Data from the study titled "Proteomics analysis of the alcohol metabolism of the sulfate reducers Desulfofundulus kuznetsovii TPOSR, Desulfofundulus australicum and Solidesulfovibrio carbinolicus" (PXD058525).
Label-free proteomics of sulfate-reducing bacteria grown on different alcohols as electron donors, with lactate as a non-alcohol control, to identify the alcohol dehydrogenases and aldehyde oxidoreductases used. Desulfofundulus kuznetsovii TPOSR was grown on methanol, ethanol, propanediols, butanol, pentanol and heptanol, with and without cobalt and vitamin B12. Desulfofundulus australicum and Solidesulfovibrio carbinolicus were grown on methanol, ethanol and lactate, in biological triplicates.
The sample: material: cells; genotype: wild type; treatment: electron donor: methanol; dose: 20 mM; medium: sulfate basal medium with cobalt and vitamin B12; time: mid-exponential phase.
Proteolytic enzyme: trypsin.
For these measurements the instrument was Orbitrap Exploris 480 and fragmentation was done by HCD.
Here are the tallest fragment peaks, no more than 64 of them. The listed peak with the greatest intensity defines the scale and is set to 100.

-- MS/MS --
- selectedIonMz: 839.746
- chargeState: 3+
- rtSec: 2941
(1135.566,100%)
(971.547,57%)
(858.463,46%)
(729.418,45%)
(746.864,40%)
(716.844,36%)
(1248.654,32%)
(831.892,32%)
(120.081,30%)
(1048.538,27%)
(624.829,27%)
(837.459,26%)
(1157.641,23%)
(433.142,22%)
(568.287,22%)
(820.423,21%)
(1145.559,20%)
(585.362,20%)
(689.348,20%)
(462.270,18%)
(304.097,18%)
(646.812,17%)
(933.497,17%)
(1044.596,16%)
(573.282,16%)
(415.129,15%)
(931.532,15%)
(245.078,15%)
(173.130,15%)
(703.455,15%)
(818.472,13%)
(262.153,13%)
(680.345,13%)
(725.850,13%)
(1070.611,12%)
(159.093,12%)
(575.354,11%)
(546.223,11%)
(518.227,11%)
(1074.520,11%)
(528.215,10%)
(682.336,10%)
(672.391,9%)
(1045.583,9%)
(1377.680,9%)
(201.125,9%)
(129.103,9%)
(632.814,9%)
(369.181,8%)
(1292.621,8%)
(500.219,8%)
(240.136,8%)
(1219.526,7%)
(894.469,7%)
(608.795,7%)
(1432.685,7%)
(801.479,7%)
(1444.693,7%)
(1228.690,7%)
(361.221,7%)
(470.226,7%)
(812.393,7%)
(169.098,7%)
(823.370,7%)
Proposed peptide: QMGDLWFPVASDFWPHGSLAQK
Confidence in the match: low
Fragment ions: 837.459 y8, 820.423 y15++, 1074.520 b9, 1145.559 b10, 129.103 y1-H2O, 415.129 b4-NH3, 528.215 b5-NH3, 120.081 imm F, 159.093 imm W